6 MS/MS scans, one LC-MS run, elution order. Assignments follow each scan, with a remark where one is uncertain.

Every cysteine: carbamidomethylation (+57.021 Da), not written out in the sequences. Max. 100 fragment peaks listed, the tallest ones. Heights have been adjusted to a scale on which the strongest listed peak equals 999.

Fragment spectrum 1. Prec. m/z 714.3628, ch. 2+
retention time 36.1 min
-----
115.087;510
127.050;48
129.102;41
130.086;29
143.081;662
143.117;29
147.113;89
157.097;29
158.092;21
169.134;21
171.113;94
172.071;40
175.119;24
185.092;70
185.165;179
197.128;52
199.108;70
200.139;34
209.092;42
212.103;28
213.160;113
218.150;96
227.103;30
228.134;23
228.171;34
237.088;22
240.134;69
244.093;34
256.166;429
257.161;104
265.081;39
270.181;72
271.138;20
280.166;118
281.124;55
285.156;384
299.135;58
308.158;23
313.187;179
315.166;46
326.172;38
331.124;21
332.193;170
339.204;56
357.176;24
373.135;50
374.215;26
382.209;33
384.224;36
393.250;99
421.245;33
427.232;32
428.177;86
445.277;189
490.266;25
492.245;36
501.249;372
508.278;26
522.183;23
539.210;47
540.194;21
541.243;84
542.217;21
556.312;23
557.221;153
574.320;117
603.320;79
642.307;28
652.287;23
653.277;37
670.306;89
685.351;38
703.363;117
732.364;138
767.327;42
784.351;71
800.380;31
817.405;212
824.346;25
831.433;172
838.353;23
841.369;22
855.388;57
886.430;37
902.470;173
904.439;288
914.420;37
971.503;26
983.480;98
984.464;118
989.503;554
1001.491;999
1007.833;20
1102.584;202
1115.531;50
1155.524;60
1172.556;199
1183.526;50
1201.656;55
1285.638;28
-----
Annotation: 147.113: y(1) +K, 218.150: y(2) +A, 332.193: y(3) +N, 445.277: y(4) +L, 574.320: y(5) +E, 703.363: y(6) +E, 817.405: y(7) +N, 904.439: y(8) +S, 1001.491: y(9) +P, 501.249: y(9)^2+, 1115.531: y(10) +N, 1172.556: y(11) +G, 1285.638: y(12) +L, 143.081: b(1) +(+43.01)-V, 256.166: b(2) +L, 313.187: b(3) +G, 427.232: b(4) +N, 129.102: y(1)-H2O, 130.086: y(1)-NH3, 200.139: y(2)-H2O, 315.166: y(3)-NH3, 556.312: y(5)-H2O, 685.351: y(6)-H2O, 800.380: y(7)-NH3, 886.430: y(8)-H2O, 983.480: y(9)-H2O, 984.464: y(9)-NH3, 492.245: y(9)-H2O^2+, 1155.524: y(11)-NH3, 115.087: a(1), 228.171: a(2), 143.117: internal LG-CO, 157.097: internal PS-CO, 171.113: internal LG, 172.071: internal GN, 185.092: internal PS, 212.103: internal NP, 228.134: internal LN, 244.093: internal NE, 281.124: internal NPS-H2O, 285.156: internal LGN, 299.135: internal NPS, 331.124: internal SNE, 357.176: internal ELN, 373.135: internal NEE, 382.209: internal LGNP, 428.177: internal PSNE, 557.221: internal PSNEE, 670.306: internal PSNEEL
Top candidate: (+43.01)-VLGNPSNEELNAK (0.99)

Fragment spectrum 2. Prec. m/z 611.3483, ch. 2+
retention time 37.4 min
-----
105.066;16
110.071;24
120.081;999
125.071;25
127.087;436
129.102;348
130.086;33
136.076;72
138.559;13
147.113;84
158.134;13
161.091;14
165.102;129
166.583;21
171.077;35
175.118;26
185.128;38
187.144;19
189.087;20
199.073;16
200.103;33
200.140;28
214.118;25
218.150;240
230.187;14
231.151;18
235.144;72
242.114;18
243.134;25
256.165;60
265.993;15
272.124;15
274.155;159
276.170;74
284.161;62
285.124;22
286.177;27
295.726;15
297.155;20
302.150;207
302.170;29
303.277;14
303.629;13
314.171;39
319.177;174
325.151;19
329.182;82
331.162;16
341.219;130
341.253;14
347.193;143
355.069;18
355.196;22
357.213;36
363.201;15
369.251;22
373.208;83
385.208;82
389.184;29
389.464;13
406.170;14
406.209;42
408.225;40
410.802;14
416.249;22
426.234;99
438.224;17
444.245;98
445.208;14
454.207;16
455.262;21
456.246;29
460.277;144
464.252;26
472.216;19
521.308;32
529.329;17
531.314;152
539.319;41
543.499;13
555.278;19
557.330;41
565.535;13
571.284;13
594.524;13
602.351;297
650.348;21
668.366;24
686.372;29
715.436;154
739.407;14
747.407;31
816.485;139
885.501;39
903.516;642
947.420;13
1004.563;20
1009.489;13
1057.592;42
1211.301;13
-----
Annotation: 147.113: y(1) +K, 218.150: y(2) +A, 347.193: y(3) +E, 460.277: y(4) +L, 531.314: y(5) +A, 602.351: y(6) +A, 715.436: y(7) +I, 816.485: y(8) +T, 903.516: y(9) +S, 319.177: b(2) +FK(+43.01), 406.209: b(3) +S, 129.102: y(1)-H2O, 130.086: y(1)-NH3, 200.140: y(2)-H2O, 329.182: y(3)-H2O, 885.501: y(9)-H2O, 1057.592: y(10)-NH3, 302.150: b(2)-NH3, 389.184: b(3)-NH3, 161.091: internal ST-CO, 171.077: internal ST-H2O, 185.128: internal IA, 189.087: internal ST, 243.134: internal LE, 256.165: internal IAA, 284.161: internal STI-H2O, 286.177: internal TIA, 302.170: internal STI, 314.171: internal ALE, 357.213: internal TIAA, 369.251: internal IAAL, 373.208: internal STIA, 385.208: internal AALE, 120.081: imm. F
Top candidate: FK(+43.01)STIAALEAK (0.55); alternatively (+43.01)-FKSTIAALEAK (0.40)
The doubt is over which residue is modified.

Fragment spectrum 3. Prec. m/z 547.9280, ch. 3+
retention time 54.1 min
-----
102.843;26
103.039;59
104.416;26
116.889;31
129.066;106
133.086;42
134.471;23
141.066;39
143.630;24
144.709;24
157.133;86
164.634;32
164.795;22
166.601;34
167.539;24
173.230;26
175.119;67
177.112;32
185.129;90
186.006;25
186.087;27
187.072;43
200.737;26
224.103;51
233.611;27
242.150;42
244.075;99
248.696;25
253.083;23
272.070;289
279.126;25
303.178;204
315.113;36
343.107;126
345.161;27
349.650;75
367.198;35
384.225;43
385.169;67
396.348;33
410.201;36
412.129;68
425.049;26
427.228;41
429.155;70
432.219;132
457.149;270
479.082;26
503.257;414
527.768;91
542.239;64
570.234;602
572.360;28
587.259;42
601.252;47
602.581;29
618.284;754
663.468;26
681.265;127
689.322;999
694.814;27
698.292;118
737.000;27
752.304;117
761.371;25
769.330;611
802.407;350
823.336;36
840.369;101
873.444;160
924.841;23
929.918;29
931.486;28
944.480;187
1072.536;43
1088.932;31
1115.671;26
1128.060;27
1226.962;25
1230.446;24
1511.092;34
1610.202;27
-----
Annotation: 175.119: y(1) +R, 303.178: y(2) +Q, 432.219: y(3) +E, 503.257: y(4) +A, 618.284: y(5) +D, 689.322: y(6) +A, 345.161: y(6)^2+, 802.407: y(7) +I, 873.444: y(8) +A, 944.480: y(9) +A, 1072.536: y(10) +Q, 272.070: b(2) +(-17.03)-QC, 343.107: b(3) +A, 457.149: b(4) +N, 570.234: b(5) +L, 698.292: b(6) +Q, 769.330: b(7) +A, 840.369: b(8) +A, 601.252: y(5)-NH3, 527.768: y(10)-H2O^2+, 681.265: b(6)-NH3, 752.304: b(7)-NH3, 823.336: b(8)-NH3, 244.075: a(2), 315.113: a(3), 429.155: a(4), 542.239: a(5), 157.133: internal AI-CO, 185.129: internal AI, 186.087: internal AN, 187.072: internal AD, 242.150: internal LQ, 384.225: internal LQAA, 427.228: internal ANLQ
Top candidate: (-17.03)-QCANLQAAIADAEQR (0.99)

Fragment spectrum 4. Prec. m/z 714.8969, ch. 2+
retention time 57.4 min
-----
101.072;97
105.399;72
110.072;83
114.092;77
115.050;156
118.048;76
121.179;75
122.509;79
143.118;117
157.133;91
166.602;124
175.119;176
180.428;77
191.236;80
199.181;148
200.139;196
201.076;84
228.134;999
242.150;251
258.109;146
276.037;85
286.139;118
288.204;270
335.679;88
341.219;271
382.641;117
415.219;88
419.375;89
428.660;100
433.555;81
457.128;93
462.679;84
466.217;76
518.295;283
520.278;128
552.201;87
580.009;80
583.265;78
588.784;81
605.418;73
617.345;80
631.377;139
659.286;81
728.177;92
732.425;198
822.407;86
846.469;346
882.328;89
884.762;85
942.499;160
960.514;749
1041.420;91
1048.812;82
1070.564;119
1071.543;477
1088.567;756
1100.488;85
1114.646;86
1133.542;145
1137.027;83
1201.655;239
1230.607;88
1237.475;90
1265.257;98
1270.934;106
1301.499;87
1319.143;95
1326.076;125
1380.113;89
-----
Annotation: 175.119: y(1) +R, 288.204: y(2) +L, 518.295: y(4) +TE, 631.377: y(5) +L, 732.425: y(6) +T, 846.469: y(7) +N, 960.514: y(8) +N, 1088.567: y(9) +Q, 1201.655: y(10) +L, 115.050: b(1) +(+43.01)-A, 228.134: b(2) +L, 341.219: b(3) +L, 942.499: y(8)-H2O, 1070.564: y(9)-H2O, 1071.543: y(9)-NH3, 200.139: a(2), 242.150: internal LQ, 101.072: imm. Q
Top candidate: (+43.01)-ALLQNNTLTELR (0.99)

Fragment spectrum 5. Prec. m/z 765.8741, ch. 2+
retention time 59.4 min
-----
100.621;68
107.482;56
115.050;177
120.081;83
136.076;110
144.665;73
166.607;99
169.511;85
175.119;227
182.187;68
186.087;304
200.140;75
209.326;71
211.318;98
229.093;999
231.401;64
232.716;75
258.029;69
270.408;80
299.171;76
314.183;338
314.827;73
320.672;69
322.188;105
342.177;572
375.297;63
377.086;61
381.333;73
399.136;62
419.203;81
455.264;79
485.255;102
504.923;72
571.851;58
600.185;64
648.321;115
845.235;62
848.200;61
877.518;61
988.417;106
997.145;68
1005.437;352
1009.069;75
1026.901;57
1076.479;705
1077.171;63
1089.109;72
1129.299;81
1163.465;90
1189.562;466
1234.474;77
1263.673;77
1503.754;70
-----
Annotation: 175.119: y(1) +R, 322.188: y(2) +F, 485.255: y(3) +Y, 648.321: y(4) +Y, 1005.437: y(7) +NNE, 1076.479: y(8) +A, 1189.562: y(9) +L, 115.050: b(1) +(+43.01)-A, 229.093: b(2) +N, 342.177: b(3) +L, 455.264: b(4) +L, 988.417: y(7)-NH3, 314.183: a(3), 186.087: internal AN, 299.171: internal LAN, 120.081: imm. F, 136.076: imm. Y
Top candidate: (+43.01)-ANLLANNEYYFR (0.99)

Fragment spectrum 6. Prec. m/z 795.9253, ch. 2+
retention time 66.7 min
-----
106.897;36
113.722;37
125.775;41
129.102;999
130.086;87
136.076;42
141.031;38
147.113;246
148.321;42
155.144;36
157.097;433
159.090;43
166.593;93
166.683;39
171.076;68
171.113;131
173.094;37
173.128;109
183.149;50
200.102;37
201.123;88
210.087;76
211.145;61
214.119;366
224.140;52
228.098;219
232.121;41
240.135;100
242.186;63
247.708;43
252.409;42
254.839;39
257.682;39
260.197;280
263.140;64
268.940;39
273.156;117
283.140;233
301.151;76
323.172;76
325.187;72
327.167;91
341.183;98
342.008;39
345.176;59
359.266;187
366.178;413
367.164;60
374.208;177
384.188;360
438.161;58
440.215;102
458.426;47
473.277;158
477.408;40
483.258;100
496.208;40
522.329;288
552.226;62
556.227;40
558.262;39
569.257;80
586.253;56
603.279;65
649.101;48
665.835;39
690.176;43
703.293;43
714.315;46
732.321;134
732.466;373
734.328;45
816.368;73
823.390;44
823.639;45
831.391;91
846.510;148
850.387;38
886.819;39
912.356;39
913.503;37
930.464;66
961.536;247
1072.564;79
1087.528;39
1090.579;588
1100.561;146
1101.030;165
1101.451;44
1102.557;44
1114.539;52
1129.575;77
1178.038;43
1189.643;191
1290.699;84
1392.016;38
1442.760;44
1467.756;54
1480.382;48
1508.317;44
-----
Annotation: 147.113: y(1) +K, 260.197: y(2) +L, 359.266: y(3) +V, 522.329: y(4) +Y, 732.466: y(6) +PL, 846.510: y(7) +N, 961.536: y(8) +D, 1090.579: y(9) +E, 1189.643: y(10) +V, 1290.699: y(11) +T, 157.097: b(1) +(+43.01)-I, 214.119: b(2) +G, 301.151: b(3) +S, 130.086: y(1)-NH3, 242.186: y(2)-H2O, 1072.564: y(9)-H2O, 283.140: b(3)-H2O, 384.188: b(4)-H2O, 483.258: b(5)-H2O, 129.102: a(1), 273.156: a(3), 173.128: internal TV-CO, 183.149: internal PL-CO, 201.123: internal TV, 211.145: internal PL, 263.140: internal YV, 325.187: internal NPL, 345.176: internal GSTV, 374.208: internal PLY, 440.215: internal DNPL, 473.277: internal PLYV, 136.076: imm. Y
Top candidate: (+43.01)-IGSTVEDNPLYVLK (0.99)

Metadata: Species: Homo sapiens. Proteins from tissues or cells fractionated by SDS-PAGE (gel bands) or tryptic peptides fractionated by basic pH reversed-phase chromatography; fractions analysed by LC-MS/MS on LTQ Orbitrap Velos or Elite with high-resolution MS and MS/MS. Sample conditions: clinical group: histologically normal; time: adult; material: esophagus; extract: basic reversed-phase peptide fractionation; method: basic reversed-phase fractionation, LTQ Orbitrap Velos; fraction: 19. The digest was prepared with trypsin. Fragmentation was carried out by HCD.